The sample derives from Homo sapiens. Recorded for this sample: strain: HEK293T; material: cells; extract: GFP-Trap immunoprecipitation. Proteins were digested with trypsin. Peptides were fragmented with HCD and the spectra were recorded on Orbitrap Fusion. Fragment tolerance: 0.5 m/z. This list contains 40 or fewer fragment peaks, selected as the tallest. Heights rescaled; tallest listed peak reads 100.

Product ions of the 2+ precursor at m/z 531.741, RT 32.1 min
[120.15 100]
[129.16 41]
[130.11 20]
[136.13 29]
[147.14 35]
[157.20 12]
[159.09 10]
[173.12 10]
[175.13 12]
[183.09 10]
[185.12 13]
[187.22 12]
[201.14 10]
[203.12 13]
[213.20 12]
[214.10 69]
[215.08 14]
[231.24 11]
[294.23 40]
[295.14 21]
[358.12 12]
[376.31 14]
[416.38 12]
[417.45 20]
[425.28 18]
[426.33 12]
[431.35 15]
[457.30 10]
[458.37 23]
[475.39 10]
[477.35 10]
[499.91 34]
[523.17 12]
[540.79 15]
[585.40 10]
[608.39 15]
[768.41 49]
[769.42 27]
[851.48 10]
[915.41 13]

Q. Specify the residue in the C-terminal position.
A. Lysine (K)

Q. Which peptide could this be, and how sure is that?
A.
* FM[Oxidation]C[Carbamidomethyl]NTVFK | 99%

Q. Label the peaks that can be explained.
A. y1 147.14, y2 294.23, y5 608.39, y6 768.41, y7 915.41, y7(2+) 458.37, b2 295.14, y1-18 129.16, y4-17 477.35